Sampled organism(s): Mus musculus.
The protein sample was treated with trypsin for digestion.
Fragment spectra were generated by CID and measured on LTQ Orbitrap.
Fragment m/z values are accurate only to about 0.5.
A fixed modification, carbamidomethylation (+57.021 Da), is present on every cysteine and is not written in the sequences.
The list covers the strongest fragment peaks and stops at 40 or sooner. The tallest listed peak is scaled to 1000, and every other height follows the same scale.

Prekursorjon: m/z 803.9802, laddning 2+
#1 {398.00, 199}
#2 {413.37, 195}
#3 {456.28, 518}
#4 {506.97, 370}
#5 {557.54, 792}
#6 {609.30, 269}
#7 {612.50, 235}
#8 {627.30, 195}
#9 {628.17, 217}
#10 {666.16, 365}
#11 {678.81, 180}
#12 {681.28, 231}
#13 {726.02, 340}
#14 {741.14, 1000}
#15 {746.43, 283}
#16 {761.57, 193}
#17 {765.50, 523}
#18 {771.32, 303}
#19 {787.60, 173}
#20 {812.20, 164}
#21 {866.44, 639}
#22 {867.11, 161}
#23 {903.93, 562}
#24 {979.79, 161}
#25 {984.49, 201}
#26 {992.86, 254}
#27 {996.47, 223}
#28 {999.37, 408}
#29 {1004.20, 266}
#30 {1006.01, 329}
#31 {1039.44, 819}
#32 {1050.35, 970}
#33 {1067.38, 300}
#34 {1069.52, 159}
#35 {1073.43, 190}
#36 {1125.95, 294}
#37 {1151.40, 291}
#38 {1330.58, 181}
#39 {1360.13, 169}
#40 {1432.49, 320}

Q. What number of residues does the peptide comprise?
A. It has 15 residues.

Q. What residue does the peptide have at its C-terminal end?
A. R = arginine.

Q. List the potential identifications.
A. [Carbamyl]-LLGATELPIVTPALR
Reliability: 90%

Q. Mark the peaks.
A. y4 (456.28), y8 (866.44), y14 2+ (726.02), b4 (398.00), b6 (628.17), b7 (741.14), b10 (1050.35), b11 (1151.40), b14 (1432.49)

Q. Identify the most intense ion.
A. m/z 741.14 is b7: the first 7 residues (LLGATEL), charge 1+.